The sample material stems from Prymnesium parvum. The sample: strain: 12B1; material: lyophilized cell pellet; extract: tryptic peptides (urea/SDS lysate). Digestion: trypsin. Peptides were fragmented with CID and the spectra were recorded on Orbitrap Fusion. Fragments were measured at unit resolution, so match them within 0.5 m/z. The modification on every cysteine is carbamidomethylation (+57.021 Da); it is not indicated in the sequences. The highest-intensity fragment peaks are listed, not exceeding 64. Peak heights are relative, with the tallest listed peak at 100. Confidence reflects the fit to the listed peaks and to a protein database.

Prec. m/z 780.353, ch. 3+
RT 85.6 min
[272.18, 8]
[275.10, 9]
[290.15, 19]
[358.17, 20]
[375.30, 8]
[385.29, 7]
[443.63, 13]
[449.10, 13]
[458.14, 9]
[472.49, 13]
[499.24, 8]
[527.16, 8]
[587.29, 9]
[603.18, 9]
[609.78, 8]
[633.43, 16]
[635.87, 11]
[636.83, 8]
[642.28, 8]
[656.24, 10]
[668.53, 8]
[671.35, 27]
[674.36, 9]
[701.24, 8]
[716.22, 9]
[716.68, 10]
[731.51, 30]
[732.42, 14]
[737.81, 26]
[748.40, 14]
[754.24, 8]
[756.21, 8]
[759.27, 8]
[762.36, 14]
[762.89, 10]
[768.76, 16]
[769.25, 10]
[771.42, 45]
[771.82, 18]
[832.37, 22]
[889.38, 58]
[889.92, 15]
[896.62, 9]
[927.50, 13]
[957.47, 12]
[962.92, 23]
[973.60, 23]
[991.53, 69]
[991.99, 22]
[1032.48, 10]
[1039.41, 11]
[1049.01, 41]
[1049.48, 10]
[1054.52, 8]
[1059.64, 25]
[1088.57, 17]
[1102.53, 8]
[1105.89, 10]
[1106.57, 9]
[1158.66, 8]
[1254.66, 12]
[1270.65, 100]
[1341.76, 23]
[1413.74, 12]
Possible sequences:
* GANDGFNDFEASFAPSPPQDKK (90%)
Molecular formula: C103H147N27O36
Intensity explained: 29%
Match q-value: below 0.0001
Precursor neutral mass: 2338.037 Da
Order not fixed by the main ion series: G1-A2, D8-F9, E10-A14, P15-D20
Annotation: 275.10 [y(2)], 358.17 [b(4)], 642.28 [y(17)³⁺], 701.24 [y(13)²⁺], 737.81 [y(20)³⁺], 832.37 [y(15)²⁺], 889.38 [y(16)²⁺], 896.62 [y(8)], 962.92 [y(17)²⁺], 991.53 [y(18)²⁺], 1039.41 [a(10)], 1049.01 [y(19)²⁺], 1105.89 [y(20)²⁺]